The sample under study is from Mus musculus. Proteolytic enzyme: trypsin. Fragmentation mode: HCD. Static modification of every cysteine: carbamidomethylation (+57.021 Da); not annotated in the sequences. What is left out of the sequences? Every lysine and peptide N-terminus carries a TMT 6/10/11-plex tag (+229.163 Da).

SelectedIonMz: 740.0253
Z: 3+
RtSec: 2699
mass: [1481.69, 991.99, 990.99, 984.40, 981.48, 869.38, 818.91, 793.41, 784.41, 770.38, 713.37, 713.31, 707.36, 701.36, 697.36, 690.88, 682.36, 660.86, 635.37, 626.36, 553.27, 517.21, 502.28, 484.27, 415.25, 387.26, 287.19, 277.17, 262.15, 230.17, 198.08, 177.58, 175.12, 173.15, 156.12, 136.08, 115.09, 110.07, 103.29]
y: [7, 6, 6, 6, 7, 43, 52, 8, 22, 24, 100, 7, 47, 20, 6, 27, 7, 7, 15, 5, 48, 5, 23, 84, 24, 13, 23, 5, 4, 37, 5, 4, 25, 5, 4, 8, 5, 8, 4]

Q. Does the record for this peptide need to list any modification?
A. Yes. Mods: phosphorylation on S3.

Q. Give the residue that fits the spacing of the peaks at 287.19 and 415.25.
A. The peaks are 128.06 apart, matching glutamine (Q) with residue mass 128.06.

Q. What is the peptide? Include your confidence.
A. GQS[+79.9663]PPTKDGGSDYQSR
Conf.: 0.98

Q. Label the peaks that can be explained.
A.
  484.27 b3-H3PO4
  818.91 y13^2
  553.27 y4
  707.36 prec-H3PO4^3
  869.38 y8
  230.17 intact tag
  175.12 y1
  415.25 b2
  770.38 y12^2
  287.19 b1
  784.41 b12-H3PO4^2
  387.26 a2
  136.08 immonium Y
  984.40 y9
  626.36 b8-H3PO4^2
  262.15 y2

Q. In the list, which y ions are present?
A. y1, y2, y4, y8, y9, y12 and y13.

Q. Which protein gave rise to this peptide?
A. Misshapen-like kinase 1 (Mink1, Q9JM52), residues 901 to 916.